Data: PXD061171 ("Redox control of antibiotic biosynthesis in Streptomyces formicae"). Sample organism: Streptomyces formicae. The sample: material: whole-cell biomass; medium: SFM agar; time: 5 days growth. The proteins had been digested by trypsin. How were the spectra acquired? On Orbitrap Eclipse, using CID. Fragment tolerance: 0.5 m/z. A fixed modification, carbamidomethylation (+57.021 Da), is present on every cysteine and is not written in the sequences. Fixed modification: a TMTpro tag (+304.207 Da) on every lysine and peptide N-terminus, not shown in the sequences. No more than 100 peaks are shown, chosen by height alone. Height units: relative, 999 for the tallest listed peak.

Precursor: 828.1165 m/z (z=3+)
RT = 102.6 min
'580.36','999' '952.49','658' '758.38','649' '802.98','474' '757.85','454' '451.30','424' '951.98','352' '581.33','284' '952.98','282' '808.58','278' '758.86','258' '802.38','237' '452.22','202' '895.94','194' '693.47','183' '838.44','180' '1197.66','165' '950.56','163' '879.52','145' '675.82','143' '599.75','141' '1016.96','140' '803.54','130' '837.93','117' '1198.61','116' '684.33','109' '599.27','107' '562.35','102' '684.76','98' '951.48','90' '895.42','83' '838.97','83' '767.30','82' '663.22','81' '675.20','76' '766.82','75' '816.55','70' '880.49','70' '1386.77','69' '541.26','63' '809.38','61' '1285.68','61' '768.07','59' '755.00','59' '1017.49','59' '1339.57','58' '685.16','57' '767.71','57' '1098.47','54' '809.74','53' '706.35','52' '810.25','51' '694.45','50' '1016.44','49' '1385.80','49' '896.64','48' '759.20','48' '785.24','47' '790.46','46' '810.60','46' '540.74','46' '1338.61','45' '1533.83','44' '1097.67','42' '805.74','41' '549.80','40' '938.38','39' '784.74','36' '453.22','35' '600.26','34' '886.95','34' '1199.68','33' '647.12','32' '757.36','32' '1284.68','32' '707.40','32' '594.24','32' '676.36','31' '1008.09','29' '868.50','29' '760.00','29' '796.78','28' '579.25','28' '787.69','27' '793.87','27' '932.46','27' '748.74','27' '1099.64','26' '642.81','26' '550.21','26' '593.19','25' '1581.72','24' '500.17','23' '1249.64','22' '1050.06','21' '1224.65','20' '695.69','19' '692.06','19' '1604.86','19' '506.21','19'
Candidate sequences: {"FPGVYTEVSTFAADIEK": "high"}
Molecular formula: C103[13C]14H178N20[15N]4O34
Monoisotopic mass: 2481.3288 Da
Mass error: -0.5 ppm
Matched intensity: 50%
Cleavages seen: 10 of 16
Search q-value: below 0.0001
Protein: Trypsin-like protease (KY5_1984c, A0A291Q5W9)
Protein's organism: Streptomyces formicae
Order not fixed by the main ion series: F1-Y5, T6-V8
Assigned peaks: 451.30 (y(1)), 562.35 (y(2)-H2O), 580.36 (y(2)), 581.33 (y(2)+i), 599.27 (b(8)²⁺), 642.81 (b(9)²⁺), 693.47 (y(3)), 694.45 (y(3)+i), 758.38 (b(11)-H2O²⁺), 767.30 (b(11)²⁺), 790.46 (y(4)-H2O), 802.38 (b(12)²⁺), 808.58 (y(4)), 809.38 (y(4)+i), 837.93 (b(13)²⁺), 868.50 (b(5)), 879.52 (y(5)), 895.94 (b(14)²⁺), 950.56 (y(6)), 951.48 (y(6)+i), 952.49 (b(15)²⁺), 1016.96 (b(16)²⁺), 1097.67 (y(7)), 1197.66 (b(8)), 1284.68 (b(9)), 1285.68 (y(9)), 1385.80 (b(10))